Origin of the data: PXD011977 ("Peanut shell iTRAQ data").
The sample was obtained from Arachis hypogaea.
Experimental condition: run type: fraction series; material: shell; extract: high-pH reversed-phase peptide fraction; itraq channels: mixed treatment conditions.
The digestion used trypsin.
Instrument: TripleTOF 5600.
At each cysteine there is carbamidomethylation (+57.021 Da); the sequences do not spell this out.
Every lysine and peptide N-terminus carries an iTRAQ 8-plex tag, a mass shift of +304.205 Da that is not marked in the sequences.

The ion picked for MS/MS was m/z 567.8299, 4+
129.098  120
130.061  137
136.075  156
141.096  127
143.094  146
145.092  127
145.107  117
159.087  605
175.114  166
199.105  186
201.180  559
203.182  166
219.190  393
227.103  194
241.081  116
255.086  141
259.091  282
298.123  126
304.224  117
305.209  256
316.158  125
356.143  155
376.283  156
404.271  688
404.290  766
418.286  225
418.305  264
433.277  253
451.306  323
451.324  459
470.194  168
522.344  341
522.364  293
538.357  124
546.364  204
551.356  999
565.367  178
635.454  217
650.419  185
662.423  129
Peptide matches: {"VFVPEENSLWQLAK": "90%"}
PTMs: only the fixed ones
Chemical formula: C92[13C]14H166N24[15N]2O28
Precursor error: +5.7 ppm
Share of listed intensity explained: 20%
Bond coverage: 4 of 13
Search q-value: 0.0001
Neutral mass: 2267.290 Da
Interpreted peaks:
376.283	a1
451.324	y1
522.364	y2
551.356	b2
650.419	b3